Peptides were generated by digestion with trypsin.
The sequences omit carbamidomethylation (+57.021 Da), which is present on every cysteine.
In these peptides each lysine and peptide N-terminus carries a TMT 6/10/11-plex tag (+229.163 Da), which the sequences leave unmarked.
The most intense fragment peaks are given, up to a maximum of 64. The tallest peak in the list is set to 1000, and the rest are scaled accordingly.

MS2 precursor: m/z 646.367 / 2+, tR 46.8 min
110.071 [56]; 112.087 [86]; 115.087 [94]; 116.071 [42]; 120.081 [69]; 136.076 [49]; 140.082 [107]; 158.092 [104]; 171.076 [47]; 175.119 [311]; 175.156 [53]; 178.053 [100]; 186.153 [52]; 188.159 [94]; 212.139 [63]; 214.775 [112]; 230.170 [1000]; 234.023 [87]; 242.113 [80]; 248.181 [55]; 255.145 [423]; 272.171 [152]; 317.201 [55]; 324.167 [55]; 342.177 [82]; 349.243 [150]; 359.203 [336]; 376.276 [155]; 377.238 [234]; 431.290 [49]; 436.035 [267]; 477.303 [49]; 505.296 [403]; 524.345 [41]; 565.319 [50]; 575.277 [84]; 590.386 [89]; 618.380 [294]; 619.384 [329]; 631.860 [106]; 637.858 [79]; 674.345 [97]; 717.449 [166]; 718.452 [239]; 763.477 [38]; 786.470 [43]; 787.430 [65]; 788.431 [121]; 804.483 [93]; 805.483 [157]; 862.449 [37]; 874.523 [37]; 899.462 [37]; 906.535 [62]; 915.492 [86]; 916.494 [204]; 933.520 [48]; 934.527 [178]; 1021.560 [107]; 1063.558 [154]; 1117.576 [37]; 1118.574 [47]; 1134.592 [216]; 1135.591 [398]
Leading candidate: FQIVSESPR - high, 99%
Mods: only the fixed ones | Calculated mass: 1290.7135 Da | Explained intensity: 53% | Observed mass: 1290.719 Da | Stretches of unproven order: none
Interpreted peaks:
tag ion	230.17
y2-NH3	255.15
b2	505.30
y3	359.20
y1	175.12
b3	618.38
b1	377.24
b6-NH3	916.49
b4	717.45
y2	272.17
a1	349.24
y1-NH3	158.09
y6	674.35
b5	804.48
a3	590.39
R-NH3 immonium	112.09
y8	915.49
y5	575.28
y3-NH3	342.18
F immonium	120.08
y7	787.43
a2	477.30
b6	933.52
b5-H2O	786.47